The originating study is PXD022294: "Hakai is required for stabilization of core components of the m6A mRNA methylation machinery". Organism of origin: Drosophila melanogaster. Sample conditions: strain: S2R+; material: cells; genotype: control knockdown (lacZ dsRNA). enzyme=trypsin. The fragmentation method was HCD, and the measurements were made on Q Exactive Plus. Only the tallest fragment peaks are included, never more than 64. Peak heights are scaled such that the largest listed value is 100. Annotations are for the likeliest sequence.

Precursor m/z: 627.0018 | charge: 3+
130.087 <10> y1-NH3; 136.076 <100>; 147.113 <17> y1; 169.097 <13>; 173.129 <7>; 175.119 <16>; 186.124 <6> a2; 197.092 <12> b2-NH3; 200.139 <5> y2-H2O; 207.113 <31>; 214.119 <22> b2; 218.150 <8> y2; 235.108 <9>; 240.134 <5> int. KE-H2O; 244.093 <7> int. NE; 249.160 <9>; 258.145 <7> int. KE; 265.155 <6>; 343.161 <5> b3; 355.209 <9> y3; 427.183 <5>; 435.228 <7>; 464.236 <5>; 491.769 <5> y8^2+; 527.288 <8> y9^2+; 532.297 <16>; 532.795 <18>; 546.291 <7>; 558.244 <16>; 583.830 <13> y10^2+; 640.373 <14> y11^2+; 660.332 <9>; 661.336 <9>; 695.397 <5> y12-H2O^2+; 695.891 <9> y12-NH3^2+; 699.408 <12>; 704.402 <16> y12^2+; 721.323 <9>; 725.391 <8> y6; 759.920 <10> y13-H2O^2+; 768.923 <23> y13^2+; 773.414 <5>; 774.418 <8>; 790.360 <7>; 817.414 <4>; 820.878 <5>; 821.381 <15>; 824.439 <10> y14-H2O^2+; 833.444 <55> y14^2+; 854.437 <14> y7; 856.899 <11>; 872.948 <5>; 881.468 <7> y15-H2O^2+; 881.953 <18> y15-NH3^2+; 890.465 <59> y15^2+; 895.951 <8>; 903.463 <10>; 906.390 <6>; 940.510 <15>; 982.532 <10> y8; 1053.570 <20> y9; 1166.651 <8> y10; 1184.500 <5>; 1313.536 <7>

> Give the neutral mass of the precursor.
The calculation (m/z − 1.00728) × 3 returns 1877.984 Da.

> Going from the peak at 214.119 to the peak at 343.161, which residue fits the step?
Measured gap 129.042 versus residue mass 129.043: a match to glutamate (E).

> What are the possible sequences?
VNEEQLLAKEEQLHAK 99%

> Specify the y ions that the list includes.
y1, y2, y3, y6, y7, y8, y9, y10, y11, y12, y13, y14 and y15.

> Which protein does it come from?
Golgi microtubule-associated protein, isoform D (Gmap, A0A4D6K5M0), residues 883 to 898.

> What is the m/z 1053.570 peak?
The ion at m/z 1053.570 is y9, corresponding to the last 9 residues (AKEEQLHAK), charge 1+.

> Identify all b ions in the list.
b2 and b3.